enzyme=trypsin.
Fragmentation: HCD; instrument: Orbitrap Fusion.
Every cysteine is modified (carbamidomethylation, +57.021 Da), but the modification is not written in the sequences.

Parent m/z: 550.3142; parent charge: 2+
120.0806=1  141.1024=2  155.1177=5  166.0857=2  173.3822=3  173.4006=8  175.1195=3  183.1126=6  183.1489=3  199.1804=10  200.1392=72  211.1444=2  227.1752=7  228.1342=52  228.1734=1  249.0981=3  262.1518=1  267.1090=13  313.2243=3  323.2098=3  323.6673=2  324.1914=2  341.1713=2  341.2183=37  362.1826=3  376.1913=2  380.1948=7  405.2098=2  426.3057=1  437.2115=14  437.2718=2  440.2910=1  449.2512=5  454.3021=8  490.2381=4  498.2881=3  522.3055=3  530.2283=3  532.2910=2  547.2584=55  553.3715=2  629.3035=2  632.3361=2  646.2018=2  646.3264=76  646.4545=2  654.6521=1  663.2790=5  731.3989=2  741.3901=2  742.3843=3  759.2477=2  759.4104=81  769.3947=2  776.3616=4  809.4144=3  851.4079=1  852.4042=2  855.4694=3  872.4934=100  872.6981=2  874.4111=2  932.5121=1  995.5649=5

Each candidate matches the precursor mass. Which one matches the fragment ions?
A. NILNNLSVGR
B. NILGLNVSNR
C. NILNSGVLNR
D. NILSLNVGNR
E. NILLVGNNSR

Result: E, NILLVGNNSR. The b and y ion matches total 5 for A, 6 for B, 5 for C, 5 for D and 13 for E.

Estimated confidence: 99%
Peak annotations: {"y(8)": 872.49, "y(7)": 759.41, "y(6)": 646.33, "a(2)": 200.14, "y(5)": 547.26, "b(2)": 228.13, "b(3)": 341.22, "internal IL-CO": 199.18, "b(4)": 454.30, "internal IL": 227.18, "y(4)": 490.24, "a(3)": 313.22, "y(7)-NH3": 742.38, "y(8)-NH3": 855.47, "y(5)-NH3": 530.23, "y(1)": 175.12, "b(3)-H2O": 323.21, "y(3)": 376.19, "y(6)-NH3": 629.30, "b(5)": 553.37, "b(3)-NH3": 324.19, "b(4)-NH3": 437.27, "y(6)²⁺": 323.67, "a(4)": 426.31, "y(2)": 262.15}